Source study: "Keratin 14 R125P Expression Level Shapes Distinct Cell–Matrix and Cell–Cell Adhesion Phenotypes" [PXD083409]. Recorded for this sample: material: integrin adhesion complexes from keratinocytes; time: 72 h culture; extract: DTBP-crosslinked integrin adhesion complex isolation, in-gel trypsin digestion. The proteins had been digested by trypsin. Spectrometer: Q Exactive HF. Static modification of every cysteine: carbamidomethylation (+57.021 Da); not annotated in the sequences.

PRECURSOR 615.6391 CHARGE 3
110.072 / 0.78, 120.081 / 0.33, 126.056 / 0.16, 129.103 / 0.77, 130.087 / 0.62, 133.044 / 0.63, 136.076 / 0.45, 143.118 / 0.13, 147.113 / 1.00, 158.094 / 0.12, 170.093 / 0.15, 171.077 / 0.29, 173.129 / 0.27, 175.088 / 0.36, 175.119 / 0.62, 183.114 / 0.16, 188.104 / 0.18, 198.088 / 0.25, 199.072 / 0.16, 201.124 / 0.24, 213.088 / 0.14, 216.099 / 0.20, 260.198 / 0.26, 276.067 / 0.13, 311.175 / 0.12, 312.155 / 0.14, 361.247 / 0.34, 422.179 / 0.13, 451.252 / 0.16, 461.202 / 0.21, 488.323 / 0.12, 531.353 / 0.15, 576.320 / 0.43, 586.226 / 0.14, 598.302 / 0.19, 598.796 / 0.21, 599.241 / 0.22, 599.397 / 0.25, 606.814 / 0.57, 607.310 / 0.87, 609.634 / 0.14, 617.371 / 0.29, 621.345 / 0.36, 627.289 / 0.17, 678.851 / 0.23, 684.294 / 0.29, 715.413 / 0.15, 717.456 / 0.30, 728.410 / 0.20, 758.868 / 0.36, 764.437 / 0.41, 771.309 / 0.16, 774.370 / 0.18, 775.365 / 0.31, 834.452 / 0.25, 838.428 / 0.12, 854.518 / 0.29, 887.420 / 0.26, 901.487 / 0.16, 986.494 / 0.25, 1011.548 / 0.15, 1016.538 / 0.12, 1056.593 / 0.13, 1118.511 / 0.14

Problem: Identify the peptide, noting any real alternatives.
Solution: QSLCDGQW[+15.9949]HSVAVTIK
Chance of being right: 90%

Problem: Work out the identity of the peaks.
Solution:
m/z 110.072: imm H
m/z 129.103: y1-H2O
m/z 130.087: y1-NH3
m/z 133.044: imm C(cam)
m/z 147.113: y1
m/z 188.104: a2
m/z 198.088: b2-H2O
m/z 199.072: b2-NH3
m/z 216.099: b2
m/z 260.198: y2
m/z 311.175: b3-H2O
m/z 312.155: b3-NH3
m/z 361.247: y3
m/z 531.353: y5
m/z 586.226: b5-H2O
m/z 599.241: b10-H2O 2+
m/z 609.634: precursor-H2O 3+
m/z 621.345: y11 2+
m/z 678.851: y12 2+
m/z 684.294: b12-H2O 2+
m/z 717.456: y7
m/z 758.868: y13 2+
m/z 771.309: b7-H2O
m/z 854.518: y8
m/z 1056.593: y9